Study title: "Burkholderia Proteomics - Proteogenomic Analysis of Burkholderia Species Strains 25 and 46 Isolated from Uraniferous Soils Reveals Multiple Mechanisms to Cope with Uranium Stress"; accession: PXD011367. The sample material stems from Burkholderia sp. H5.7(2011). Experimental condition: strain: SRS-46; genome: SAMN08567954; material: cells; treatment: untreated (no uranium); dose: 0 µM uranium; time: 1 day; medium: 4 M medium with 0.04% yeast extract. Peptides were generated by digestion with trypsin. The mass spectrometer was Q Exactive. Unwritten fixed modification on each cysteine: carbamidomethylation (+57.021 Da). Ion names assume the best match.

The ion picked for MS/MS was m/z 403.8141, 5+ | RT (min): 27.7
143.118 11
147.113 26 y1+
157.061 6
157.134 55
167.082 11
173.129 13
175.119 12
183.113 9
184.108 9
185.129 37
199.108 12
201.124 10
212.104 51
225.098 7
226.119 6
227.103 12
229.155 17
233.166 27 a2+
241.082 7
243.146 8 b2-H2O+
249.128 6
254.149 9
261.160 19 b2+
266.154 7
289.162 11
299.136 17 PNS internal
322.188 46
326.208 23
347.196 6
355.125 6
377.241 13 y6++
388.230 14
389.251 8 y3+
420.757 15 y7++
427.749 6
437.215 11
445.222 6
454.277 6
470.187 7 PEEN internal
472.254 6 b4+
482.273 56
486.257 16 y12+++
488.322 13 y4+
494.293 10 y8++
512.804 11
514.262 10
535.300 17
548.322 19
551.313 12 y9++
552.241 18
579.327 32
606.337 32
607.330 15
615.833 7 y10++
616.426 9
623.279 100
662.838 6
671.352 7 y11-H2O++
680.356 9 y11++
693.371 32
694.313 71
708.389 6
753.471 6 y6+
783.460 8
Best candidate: IFPNSPEENFSHKVNKK - 99%
Molecular formula: C91H139N25O27 | Calculated monoisotopic mass: 2014.0272 Da | Matched intensity: 20% | Bond coverage: 12 of 16